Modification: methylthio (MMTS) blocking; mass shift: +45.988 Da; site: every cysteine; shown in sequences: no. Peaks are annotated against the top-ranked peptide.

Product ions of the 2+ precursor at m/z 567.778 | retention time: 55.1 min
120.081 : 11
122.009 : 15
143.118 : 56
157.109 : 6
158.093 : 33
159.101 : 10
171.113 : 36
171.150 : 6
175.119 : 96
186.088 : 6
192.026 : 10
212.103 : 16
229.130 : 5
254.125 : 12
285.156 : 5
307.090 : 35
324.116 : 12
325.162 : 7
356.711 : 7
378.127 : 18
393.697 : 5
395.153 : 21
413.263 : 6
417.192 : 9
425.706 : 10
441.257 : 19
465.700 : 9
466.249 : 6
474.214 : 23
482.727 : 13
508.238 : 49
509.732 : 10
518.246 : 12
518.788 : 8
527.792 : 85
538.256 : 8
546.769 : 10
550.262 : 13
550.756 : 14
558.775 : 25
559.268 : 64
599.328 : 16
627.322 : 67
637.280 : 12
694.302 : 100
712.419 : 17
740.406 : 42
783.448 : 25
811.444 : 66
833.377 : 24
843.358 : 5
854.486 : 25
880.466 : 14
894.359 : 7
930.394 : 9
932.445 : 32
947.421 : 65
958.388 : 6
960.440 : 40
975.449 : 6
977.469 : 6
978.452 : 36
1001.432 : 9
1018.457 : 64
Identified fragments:
143.12	a2+
157.11	y1-H2O+
158.09	y1-NH3+
171.11	b2+
175.12	y1+
186.09	int(AN)
285.16	b3+
307.09	y2-NH3+
324.12	y2+
378.13	y3-NH3+
395.15	y3+
413.26	a4+
417.19	y7-NH3++
425.71	y7++
441.26	b4+
474.21	y8-NH3++
482.73	y8++
508.24	y4+
509.73	y9-NH3++
518.25	y9++
558.78	precursor-H2O++
559.27	precursor-NH3++
599.33	a6+
627.32	b6+
637.28	y5+
694.30	y6+
740.41	b7+
783.45	a8+
811.44	b8+
833.38	y7-NH3+
932.45	a9+
947.42	y8-NH3+
960.44	b9+
1018.46	y9-NH3+
Putative IDs:
* VANRGEIACR	almost certain
Cleavages seen: 9 of 9; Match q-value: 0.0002; Precursor neutral mass: 1133.541 Da

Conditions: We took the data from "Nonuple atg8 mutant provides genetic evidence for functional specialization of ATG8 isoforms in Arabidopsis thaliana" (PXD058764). This sample is of Arabidopsis thaliana origin. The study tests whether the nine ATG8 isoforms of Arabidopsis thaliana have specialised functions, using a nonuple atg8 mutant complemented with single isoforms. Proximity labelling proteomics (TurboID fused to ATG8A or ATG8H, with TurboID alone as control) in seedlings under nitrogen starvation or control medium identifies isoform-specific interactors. Recorded for this sample: strain: Col-0; material: seedlings, 7-day-old; extract: streptavidin pull-down of biotinylated proteins, on-bead trypsin digest. The sample was digested using trypsin. MS/MS on Orbitrap Exploris 480, fragmentation by HCD.